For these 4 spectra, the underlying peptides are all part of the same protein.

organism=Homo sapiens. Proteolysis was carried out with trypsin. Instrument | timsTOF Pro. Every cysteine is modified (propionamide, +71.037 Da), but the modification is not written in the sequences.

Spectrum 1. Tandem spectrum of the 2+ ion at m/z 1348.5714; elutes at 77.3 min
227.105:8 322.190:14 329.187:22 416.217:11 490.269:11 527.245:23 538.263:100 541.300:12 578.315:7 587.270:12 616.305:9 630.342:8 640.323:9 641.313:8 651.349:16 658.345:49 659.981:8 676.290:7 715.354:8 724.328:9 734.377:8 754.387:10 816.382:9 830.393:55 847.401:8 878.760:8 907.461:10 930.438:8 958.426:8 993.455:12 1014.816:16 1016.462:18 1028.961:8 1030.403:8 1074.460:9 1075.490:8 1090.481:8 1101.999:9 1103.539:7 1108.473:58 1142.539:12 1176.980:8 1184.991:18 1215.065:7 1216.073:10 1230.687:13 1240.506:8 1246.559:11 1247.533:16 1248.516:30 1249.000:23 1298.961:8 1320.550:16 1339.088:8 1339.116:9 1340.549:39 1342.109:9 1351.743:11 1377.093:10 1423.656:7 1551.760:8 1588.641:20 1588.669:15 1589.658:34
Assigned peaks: 322.190 is y2 +FR; 538.263 is y4 +SE; 651.349 is y5 +I; 1016.462 is y8 +SDY; 1247.533 is y10 +CG; 1588.669 is y13 +PDE; 1248.516 is y21++; 329.187 is b3 +TVQ; 416.217 is b4 +S; 658.345 is b6 +EL; 715.354 is b7 +G; 830.393 is b8 +D; 993.455 is b9 +Y; 1108.473 is b10 +D; 1320.550 is b12 +PD; 527.245 is b5-H2O; 640.323 is b6-H2O; 641.313 is b6-NH3; 1090.481 is b10-H2O
Top hit: TVQSELGDYDPDECGSDYISEFR (prob. 99%)

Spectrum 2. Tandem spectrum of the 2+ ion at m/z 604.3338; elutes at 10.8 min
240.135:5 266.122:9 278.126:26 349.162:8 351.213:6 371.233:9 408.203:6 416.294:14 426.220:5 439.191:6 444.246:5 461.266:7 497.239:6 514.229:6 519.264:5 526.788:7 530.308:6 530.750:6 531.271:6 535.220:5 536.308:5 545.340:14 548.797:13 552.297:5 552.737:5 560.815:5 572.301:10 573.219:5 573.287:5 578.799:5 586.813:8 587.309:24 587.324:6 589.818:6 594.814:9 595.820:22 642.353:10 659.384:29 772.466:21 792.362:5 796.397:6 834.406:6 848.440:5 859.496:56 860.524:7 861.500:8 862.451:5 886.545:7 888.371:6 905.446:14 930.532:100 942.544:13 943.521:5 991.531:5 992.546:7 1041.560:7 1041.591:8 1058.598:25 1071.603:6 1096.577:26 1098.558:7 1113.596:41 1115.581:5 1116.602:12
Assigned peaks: 416.294 is y3 +LKR; 545.340 is y4 +E; 859.496 is y7 +NIS; 942.544 is y8 +T[Dehydrated]; 266.122 is b2 +HQ; 349.162 is b3 +T[Dehydrated]; 792.362 is b7; 905.446 is b8 +L; 526.788 is y9-H2O++; 595.820 is p-NH3++
Top hit: HQT[Dehydrated]NISELKR (prob. 85%) / HQTNIS[Dehydrated]ELKR (prob. 5%)

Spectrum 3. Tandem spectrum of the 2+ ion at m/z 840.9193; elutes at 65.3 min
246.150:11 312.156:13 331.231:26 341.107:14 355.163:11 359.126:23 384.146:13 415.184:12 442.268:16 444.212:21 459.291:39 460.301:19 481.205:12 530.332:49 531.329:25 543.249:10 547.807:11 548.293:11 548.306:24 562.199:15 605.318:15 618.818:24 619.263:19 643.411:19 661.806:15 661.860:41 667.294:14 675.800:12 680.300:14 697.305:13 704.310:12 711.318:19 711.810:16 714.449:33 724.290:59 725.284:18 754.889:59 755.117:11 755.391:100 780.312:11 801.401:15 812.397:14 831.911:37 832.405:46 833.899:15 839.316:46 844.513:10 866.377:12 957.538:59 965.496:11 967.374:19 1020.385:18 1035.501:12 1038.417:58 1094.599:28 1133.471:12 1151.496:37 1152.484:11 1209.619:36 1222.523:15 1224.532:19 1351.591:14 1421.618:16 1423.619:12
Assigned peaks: 331.231 is y3 +AIK; 459.291 is y4 +Q; 530.332 is y5 +A; 643.411 is y6 +L; 714.449 is y7 +A; 957.538 is y9 +DQ; 1094.599 is y10 +H; 547.807 is y10++; 1209.619 is y11 +D; 605.318 is y11++; 661.860 is y12++ +I; 754.889 is y14++ +AD; 812.397 is y15++ +D; 359.126 is b4; 724.290 is b7 +IDH; 839.316 is b8 +D; 967.374 is b9 +Q; 1038.417 is b10 +A; 1151.496 is b11 +L; 1222.523 is b12 +A; 675.800 is b13++ +Q; 1421.618 is b14 +A; 711.318 is b14++; 442.268 is y4-NH3; 341.107 is b4-H2O; 1020.385 is b10-H2O; 1133.471 is b11-H2O; 667.294 is b13-NH3++; 831.911 is p-H2O++; 832.405 is p-NH3++; 415.184 is internal DADI; 481.205 is internal DIDH; 755.391 is y14++ isotope
Top hit: GDADIDHDQALAQAIK (prob. 99%)

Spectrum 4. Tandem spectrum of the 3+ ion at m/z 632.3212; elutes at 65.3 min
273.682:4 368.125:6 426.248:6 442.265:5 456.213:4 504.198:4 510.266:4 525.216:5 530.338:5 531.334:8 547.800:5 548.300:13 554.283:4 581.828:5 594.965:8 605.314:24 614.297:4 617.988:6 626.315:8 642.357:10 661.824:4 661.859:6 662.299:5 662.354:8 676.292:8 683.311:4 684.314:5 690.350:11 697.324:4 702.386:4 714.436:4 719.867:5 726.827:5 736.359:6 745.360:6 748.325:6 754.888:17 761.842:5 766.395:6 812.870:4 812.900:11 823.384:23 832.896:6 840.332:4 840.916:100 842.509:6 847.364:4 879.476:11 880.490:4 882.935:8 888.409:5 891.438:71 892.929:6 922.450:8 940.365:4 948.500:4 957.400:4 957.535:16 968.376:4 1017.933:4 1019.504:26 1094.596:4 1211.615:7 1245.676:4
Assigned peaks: 842.509 is y8; 957.535 is y9 +D; 1094.596 is y10 +H; 547.800 is y10++; 605.314 is y11++ +D; 661.859 is y12++ +I; 754.888 is y14++ +AD; 840.916 is y16++ +GD; 891.438 is y17++ +T; 683.311 is b13++; 442.265 is y4-NH3; 626.315 is p-H2O+++
Top hit: ITGDADIDHDQALAQAIK (prob. 99%)

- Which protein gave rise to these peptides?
  Band 4.1-like protein 3 (EPB41L3, Q9Y2J2).

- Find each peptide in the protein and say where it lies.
  TVQSELGDYDPDECGSDYISEFR (232-254), HQTNISELKR (731-740), ITGDADIDHDQALAQAIK (1041-1058), GDADIDHDQALAQAIK (1043-1058).

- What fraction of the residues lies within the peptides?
  Sequence coverage: 51/1087 residues, 5%.